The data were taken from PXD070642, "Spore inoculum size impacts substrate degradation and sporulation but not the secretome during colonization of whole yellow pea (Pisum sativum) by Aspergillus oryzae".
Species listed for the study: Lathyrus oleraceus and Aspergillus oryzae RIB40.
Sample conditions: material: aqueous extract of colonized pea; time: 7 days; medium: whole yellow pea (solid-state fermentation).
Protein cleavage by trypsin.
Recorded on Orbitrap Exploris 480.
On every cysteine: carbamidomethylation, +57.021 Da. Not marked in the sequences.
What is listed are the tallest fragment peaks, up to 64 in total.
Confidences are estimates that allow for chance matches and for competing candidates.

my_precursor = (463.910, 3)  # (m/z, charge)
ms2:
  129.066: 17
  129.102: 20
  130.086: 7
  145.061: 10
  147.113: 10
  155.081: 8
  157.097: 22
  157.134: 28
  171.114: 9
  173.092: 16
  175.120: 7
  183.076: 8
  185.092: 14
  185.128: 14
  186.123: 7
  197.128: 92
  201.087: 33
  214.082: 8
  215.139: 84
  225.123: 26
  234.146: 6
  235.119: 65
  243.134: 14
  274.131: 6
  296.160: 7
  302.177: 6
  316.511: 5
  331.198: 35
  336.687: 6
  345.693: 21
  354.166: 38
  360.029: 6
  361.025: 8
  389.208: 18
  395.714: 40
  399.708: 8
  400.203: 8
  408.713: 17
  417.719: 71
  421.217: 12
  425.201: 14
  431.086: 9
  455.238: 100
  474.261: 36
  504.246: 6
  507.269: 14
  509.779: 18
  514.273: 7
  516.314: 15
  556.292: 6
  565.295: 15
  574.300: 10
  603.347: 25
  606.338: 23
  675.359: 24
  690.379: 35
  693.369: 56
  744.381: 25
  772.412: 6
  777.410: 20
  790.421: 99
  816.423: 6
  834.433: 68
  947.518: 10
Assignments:
  147.11 y1
  234.15 y2
  331.20 y3
  516.31 y5
  603.35 y6
  302.18 y6²⁺
  690.38 y7
  345.69 y7²⁺
  777.41 y8
  389.21 y8²⁺
  834.43 y9
  417.72 y9²⁺
  947.52 y10
  474.26 y10²⁺
  509.78 y11²⁺
  574.30 y12²⁺
  243.13 b2
  129.10 y1-H2O
  130.09 y1-NH3
  157.10 y3-H2O²⁺
  336.69 y7-H2O²⁺
  816.42 y9-H2O
  408.71 y9-H2O²⁺
  565.30 y12-H2O²⁺
  225.12 b2-H2O
  354.17 b3-H2O
  425.20 b4-H2O
  215.14 a2
  145.06 internal-GS
  157.13 internal-AL-CO
  171.11 internal-LG
  173.09 internal-EA-CO
  183.08 internal-EA-H2O
  185.09 internal-PS
  185.13 internal-AL
  186.12 internal-GK
  201.09 internal-EA
Candidate: EIEALGSSSGKPSK [high]
Matched intensity: 55%; Source protein: Peptidyl-prolyl cis-trans isomerase (AO090003001047, Q2UJW4); Location: 143-156; Organism: Aspergillus oryzae; Measured neutral mass: 1388.708 Da; Residues the ladder does not order: E1-I2, G10-K11